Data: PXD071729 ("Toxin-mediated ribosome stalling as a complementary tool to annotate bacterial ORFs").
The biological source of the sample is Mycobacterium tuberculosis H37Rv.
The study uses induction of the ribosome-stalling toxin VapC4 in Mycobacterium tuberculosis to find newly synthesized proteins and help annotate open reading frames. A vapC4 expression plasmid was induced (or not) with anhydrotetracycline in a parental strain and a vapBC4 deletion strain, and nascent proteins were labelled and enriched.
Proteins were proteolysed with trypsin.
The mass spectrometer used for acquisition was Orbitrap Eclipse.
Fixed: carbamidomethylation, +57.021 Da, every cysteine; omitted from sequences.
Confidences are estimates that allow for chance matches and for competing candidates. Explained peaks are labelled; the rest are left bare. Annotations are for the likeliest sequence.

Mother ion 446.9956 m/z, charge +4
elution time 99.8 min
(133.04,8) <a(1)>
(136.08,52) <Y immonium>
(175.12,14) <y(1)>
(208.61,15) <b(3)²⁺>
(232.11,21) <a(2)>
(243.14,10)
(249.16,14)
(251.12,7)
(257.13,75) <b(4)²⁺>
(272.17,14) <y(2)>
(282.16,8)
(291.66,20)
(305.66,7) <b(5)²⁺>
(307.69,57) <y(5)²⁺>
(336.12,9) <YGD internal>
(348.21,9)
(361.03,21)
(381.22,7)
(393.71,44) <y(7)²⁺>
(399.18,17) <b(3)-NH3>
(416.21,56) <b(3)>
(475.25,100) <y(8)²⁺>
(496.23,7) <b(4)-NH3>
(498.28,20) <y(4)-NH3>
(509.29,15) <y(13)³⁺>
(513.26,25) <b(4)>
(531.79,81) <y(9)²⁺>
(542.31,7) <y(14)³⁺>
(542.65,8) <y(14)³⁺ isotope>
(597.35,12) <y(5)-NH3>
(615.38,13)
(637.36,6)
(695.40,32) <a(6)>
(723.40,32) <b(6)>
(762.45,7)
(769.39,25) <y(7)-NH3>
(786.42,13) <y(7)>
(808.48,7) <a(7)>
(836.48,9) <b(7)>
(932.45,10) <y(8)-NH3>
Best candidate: CVRPPILYGDVSRPR (99%)
Elemental formula: C78H129N25O21S; Calculated mass: 1783.9516 Da; Error: +1.0 ppm; Share of listed intensity explained: 87%; Source protein: 5-methyltetrahydropteroyltriglutamate--homocysteine methyltransferase (metE, P9WK07); Protein positions: 522-536; Organism: Mycobacterium tuberculosis; Order taken from the database: G9-D10, V11-R13